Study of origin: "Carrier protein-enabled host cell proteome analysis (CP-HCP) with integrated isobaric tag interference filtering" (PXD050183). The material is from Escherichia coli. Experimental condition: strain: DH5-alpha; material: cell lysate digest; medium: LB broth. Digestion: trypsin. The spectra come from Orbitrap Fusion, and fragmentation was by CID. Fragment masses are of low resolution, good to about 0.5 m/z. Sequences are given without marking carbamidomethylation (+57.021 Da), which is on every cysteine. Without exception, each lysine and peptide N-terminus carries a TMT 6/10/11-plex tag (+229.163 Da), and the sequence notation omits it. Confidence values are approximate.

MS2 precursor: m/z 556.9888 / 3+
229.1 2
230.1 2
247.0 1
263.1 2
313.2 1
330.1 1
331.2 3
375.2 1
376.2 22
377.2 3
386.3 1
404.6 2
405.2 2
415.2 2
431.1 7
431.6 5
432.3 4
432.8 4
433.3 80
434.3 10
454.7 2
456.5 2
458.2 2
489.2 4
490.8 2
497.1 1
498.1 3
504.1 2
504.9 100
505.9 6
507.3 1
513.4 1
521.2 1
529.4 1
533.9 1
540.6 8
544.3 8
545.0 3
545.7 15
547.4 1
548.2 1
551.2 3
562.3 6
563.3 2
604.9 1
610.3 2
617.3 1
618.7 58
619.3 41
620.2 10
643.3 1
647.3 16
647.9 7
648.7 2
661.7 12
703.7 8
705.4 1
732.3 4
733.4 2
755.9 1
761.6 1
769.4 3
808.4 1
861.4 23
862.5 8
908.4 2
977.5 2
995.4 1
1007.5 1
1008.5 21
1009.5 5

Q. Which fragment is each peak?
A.
- b8++, 504.9
- y2+, 433.3
- b10++, 618.7
- b5+, 619.3
- b7+, 861.4
- y1+, 376.2
- b8+, 1008.5
- b11++, 647.3
- b9-H2O++ or b9-NH3++, 545.7
- y2+ 13C, 434.3
- b5+ 13C, 620.2
- y3-H2O+, 544.3
- b7+ 13C, 862.5
- b7++, 431.1
- y3+, 562.3
- b8+ 13C, 1009.5
- b6+, 732.3
- y4++, 331.2
- y1+ 13C, 377.2
- y3+ 13C, 563.3
- b6+ 13C, 733.4

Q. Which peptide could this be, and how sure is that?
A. {"GGGAFLEFVEGK": "confident, 99%"}

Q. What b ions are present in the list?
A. b5, b6, b7, b8, b10 and b11.

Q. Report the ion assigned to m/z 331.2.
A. m/z 331.2 is identified as y4++, representing the last 4 residues (VEGK), charge 2+.